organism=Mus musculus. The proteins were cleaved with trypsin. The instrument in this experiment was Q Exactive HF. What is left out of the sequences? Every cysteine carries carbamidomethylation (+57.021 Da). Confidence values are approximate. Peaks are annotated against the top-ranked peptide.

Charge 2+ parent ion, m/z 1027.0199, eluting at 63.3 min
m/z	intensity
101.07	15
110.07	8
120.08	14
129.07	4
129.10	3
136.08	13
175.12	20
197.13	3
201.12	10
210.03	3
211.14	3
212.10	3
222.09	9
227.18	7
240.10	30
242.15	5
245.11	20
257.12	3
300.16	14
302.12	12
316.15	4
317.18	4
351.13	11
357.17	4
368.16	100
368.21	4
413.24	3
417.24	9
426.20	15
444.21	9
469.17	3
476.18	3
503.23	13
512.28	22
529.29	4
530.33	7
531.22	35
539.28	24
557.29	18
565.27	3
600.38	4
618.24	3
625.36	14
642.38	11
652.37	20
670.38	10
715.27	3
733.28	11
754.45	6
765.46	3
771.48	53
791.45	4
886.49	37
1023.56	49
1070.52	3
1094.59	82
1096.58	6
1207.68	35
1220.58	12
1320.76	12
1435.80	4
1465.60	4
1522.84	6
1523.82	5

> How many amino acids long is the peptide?
The peptide is 17 residues long.

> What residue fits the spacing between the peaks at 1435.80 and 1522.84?
Gap of 87.04 observed, consistent with residue mass 87.03 for serine (S).

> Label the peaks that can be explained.
* 175.12 = y1
* 417.24 = y3
* 530.33 = y4
* 771.48 = y6
* 886.49 = y7
* 1023.56 = y8
* 512.28 = y8++
* 1094.59 = y9
* 1207.68 = y10
* 1320.76 = y11
* 1435.80 = y12
* 1522.84 = y13
* 240.10 = b2
* 368.16 = b3
* 531.22 = b4
* 618.24 = b5
* 733.28 = b6
* 754.45 = y6-NH3
* 539.28 = y9-NH3++
* 652.37 = y11-NH3++
* 222.09 = b2-H2O
* 351.13 = b3-NH3
* 715.27 = b6-H2O
* 212.10 = a2
* 503.23 = a4
* 227.18 = int(LL)
* 242.15 = int(QL)
* 257.12 = int(QQ)
* 316.15 = int(SDL)
* 357.17 = int(DQL)
* 413.24 = int(DLLA)
* 101.07 = immonium Q
* 110.07 = immonium H
* 136.08 = immonium Y

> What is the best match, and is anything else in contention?
[-17.0265]-QQQYSDLLAHDQLLLER (firm, 99%)

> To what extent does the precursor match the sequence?
The calculated m/z comes out at 1027.0211, for an error of -1.2 ppm.

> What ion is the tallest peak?
The ion at m/z 368.16 is b3, corresponding to the first 3 residues (QQQ), charge 1+.

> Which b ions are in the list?
b2, b3, b4, b5 and b6.

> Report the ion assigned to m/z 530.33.
The ion at m/z 530.33 is y4, corresponding to the last 4 residues (LLER), charge 1+.